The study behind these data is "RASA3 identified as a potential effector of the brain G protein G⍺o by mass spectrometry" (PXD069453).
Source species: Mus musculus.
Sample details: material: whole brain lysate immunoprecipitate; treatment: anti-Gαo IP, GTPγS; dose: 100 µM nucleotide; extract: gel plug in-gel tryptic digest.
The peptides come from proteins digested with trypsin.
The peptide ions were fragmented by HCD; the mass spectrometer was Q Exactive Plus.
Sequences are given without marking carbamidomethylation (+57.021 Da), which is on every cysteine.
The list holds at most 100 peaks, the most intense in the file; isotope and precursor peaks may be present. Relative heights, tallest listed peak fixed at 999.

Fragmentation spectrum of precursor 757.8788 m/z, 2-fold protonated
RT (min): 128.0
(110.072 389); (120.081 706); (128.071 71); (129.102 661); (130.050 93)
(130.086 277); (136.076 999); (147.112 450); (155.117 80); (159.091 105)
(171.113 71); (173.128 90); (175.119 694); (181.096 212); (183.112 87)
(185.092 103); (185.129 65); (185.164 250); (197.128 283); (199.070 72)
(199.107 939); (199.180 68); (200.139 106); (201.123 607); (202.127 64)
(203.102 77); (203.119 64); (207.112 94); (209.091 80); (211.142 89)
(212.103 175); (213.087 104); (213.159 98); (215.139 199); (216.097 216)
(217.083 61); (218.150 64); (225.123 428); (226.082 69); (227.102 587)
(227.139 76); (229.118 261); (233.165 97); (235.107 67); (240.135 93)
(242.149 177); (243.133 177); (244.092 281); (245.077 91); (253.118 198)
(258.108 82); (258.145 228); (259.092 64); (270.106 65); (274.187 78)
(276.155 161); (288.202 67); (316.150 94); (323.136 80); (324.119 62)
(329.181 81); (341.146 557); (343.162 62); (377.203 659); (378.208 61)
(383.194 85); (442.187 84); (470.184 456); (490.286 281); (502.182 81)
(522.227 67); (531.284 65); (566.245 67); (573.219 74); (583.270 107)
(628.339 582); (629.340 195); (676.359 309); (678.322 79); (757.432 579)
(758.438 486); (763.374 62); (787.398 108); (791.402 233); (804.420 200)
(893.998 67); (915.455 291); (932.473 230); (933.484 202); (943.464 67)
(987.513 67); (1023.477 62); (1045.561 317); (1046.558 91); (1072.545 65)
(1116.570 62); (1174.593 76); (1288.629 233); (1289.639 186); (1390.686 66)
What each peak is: 147.112 = y1 +K | 276.155 = y2 +E | 377.203 = y3 +T | 490.286 = y4 +I | 676.359 = y5 +W | 804.420 = y6 +Q | 932.473 = y7 +Q | 1045.561 = y8 +L | 1174.593 = y9 +E | 1288.629 = y10 +N | 227.102 = b2 +(+26)-EA | 341.146 = b3 +N | 470.184 = b4 +E | 583.270 = b5 +L | 129.102 = y1-H2O | 130.086 = y1-NH3 | 258.145 = y2-H2O | 787.398 = y6-NH3 | 915.455 = y7-NH3 | 209.091 = b2-H2O | 323.136 = b3-H2O | 324.119 = b3-NH3 | 566.245 = b5-NH3 | 128.071 = a1 | 199.107 = a2 | 159.091 = imm(W) | 378.208 = y3 iso1 | 933.484 = y7 iso1 | 1046.558 = y8 iso1 | 1289.639 = y10 iso1
Peptide call: (+26)-EANELQQWITEK, 90%
Matched intensity: 40%
Bond coverage: 10 of 11
Protein match: Spectrin alpha chain, non-erythrocytic 1 (Sptan1, P16546)
Location: 1099-1110